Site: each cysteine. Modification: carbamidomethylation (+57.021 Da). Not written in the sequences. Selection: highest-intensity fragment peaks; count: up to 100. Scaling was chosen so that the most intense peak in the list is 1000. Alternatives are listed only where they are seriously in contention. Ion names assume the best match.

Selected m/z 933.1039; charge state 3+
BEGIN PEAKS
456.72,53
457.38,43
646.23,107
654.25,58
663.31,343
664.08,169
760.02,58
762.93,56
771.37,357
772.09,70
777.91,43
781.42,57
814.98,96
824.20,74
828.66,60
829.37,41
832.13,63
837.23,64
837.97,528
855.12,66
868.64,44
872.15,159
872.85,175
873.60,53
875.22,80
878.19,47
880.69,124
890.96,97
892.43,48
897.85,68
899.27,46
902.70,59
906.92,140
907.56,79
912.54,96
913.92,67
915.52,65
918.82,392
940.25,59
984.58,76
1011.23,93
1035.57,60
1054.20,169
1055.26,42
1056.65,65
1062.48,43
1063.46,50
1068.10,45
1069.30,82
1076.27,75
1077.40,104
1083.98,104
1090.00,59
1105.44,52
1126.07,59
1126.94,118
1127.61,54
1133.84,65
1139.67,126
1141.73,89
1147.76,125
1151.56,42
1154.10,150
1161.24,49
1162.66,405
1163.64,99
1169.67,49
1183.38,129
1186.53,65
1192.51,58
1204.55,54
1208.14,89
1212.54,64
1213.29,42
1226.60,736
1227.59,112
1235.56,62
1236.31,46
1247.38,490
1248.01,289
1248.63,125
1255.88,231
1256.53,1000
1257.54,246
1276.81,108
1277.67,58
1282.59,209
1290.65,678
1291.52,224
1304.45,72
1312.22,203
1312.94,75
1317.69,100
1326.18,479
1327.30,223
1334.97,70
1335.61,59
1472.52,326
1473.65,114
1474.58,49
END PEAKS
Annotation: 646.23 -> y6; 940.25 -> y8 +YM; 1054.20 -> y9 +N; 663.31 -> y11²⁺ +RD; 771.37 -> y13²⁺ +TD; 906.92 -> y15²⁺ +RD; 1077.40 -> y18²⁺ +VIE; 1255.88 -> y21²⁺ +PME; 837.97 -> y21³⁺; 880.69 -> y22³⁺ +Q; 1256.53 -> b11; 1472.52 -> b13 +TD; 814.98 -> b14²⁺ +R; 872.85 -> b15²⁺ +D; 1011.23 -> b17²⁺ +NY; 1126.94 -> b19²⁺ +MT; 1162.66 -> b20²⁺ +A; 1226.60 -> b21²⁺ +Q; 1290.65 -> b22²⁺ +Q; 1326.18 -> b23²⁺ +A; 1141.73 -> y19²⁺ or b10; 1055.26 -> y9+i; 1257.54 -> b11+i; 1473.65 -> b13+i
ID: TGQPMEVIERDTDRDNYMTAQQAK [0.99]
Modified residues: none; Theoretical neutral mass: 2796.2807 Da; Error: +3.3 ppm; Matched intensity: 49%; Backbone bonds with an ion: 16 of 23; Organism: Trichococcus patagoniensis

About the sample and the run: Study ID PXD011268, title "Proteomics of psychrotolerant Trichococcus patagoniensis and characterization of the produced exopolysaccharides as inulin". Biological source: Trichococcus patagoniensis. Sample details: strain: DSM 18806T; material: cells; treatment: growth at 30 °C; extract: French press lysate, in-gel tryptic digest; fraction: gel slice d. Peptides were produced with trypsin as the protease. The fragmentation method was CID, and the measurements were made on LTQ Orbitrap. Fragment masses are of low resolution, good to about 0.5 m/z.